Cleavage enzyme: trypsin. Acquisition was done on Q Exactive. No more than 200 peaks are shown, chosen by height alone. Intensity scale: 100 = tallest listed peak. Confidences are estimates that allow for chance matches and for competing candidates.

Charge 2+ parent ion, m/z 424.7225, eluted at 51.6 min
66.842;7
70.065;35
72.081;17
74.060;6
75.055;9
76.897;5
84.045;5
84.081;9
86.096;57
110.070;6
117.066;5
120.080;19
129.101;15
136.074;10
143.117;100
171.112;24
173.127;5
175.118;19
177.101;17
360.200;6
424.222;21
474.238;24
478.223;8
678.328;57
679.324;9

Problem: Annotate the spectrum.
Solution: 175.118 y_1 +R | 360.200 y_3 +AN | 474.238 y_4 +N | 678.328 y_6 +GF | 171.112 b_2 +GI | 143.117 a_2 | 86.096 L/I immonium | 120.080 F immonium

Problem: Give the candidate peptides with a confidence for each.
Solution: {"GIGFNANR": "98%"}

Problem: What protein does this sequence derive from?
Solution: Ribosome biogenesis protein TSR1 (TSR1, Q07381), residues 284 to 291.

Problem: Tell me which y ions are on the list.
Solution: y1, y3, y4 and y6.

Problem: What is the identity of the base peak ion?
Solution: The peak at m/z 143.117 is assigned to a_2, which represents the first 2 residues (GI), charge 1+, minus CO.

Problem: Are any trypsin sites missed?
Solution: No site was missed.